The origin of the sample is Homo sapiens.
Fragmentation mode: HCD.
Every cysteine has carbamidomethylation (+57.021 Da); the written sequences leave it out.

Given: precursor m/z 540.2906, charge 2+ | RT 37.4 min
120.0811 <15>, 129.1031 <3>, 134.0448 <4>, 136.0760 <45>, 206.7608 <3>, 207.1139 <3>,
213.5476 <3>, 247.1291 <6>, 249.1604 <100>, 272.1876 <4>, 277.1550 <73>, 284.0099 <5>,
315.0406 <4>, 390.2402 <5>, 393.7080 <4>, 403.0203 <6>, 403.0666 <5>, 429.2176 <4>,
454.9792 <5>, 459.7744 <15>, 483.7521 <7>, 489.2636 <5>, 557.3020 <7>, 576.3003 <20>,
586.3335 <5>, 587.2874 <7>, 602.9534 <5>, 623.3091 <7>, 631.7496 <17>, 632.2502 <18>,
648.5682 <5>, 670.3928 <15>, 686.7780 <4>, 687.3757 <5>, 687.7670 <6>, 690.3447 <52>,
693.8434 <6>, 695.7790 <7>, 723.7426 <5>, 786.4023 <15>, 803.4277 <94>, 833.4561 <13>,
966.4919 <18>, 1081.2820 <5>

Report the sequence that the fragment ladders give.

Precursor: m/z 540.2906; charge: 2+; neutral mass: 1078.567 Da.

y series (read from the C-terminus; start 19.018, water plus a proton):
y1 134.0448: +115.0270 = D
y2 247.1291: +113.0843 = L/I
y4 489.2636: +242.1345 = a gap that may be E + L/I, or K + N (this step gives no order)
y5 576.3003: +87.0367 = S
y6 690.3447: +114.0444 = N
y7 803.4277: +113.0830 = L/I
y8 966.4919: +163.0642 = Y
Taking the last y ion from MH+ leaves 113.08 = L/I

In the b series, reading runs from the N-terminus and begins at a proton (1.007):
b2 277.1550: +276.1477 = a gap that may be L/I + Y (this step gives no order)
b3 390.2402: +113.0852 = L/I
b 833.4561: +443.2159 = residues not identified by this step
Remainder from the last b ion to MH+ minus water: 228.11 = a gap that may be D + L/I, or E + V, or M + P (this step gives no order)

Result: LYLNS[gap 242.1345]LD, incomplete where a mass is shown. Each L may be isoleucine.

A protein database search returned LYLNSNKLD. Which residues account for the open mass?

- NK: calculated 242.138, observed 242.1345
The whole peptide comes to 1078.566 Da, against 1078.567 measured.

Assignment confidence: 99%
Annotated peaks: y1+ = 134.0448; imm(Y) = 136.0760; y2+ = 247.1291; a2+ = 249.1604; b2+ = 277.1550; b3+ = 390.2402; y7-NH3++ = 393.7080; y8++ = 483.7521; y4+ = 489.2636; y5+ = 576.3003; y6+ = 690.3447; y7-NH3+ = 786.4023; y7+ = 803.4277; b7+ = 833.4561; y8+ = 966.4919